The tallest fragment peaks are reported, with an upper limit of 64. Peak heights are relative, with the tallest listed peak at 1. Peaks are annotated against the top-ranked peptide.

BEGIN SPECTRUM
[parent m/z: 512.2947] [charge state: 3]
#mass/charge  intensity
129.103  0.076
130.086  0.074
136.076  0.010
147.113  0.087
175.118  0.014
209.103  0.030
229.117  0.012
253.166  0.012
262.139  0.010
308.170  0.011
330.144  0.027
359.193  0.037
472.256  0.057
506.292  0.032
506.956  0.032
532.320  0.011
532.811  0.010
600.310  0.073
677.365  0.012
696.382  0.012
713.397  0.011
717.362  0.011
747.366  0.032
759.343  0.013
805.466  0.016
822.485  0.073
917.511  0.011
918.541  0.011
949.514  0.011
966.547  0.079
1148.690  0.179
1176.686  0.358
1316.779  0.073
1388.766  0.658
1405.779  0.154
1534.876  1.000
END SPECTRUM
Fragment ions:
  147.113 y1
  262.139 y2
  359.193 y3
  822.485 y7
  532.320 y9 2+
  472.256 b4
  600.310 b5
  713.397 b6
  966.547 b8
  1176.686 b10
  1388.766 b12
  129.103 y1-H2O
  130.086 y1-NH3
  805.466 y7-NH3
  918.541 y8-NH3
  253.166 b2-NH3
  949.514 b8-NH3
  1148.690 a10
  506.292 prec-H2O 3+
  1534.876 prec
Top hit: LRSDQLPRPLPDK
Confidence: 99%
Runners-up: none
Modified residues: none
Elemental formula: C67H115N21O20
Precursor error: -0.3 ppm
Cleavages seen: 7 of 12
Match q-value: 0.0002
Protein: Endoplasmic reticulum junction formation protein lunapark (LOC113504342, A0A7E5WNT7)
Residues: 211-223
Protein's organism: Trichoplusia ni
Order not fixed by the main ion series: L1-D4, P7-R8, P9-L10

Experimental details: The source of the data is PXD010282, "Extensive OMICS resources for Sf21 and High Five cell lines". Species in the dataset: Spodoptera frugiperda and Trichoplusia ni. Recorded for this sample: strain: High Five; material: cells; extract: tryptic peptides, high pH reversed-phase prefractionated; method: MaxQuant Andromeda peak list, HCD FTMS. Proteins were subjected to digestion with trypsin. Fragment m/z values are singly charged equivalents where a charge could be assigned, and as recorded otherwise.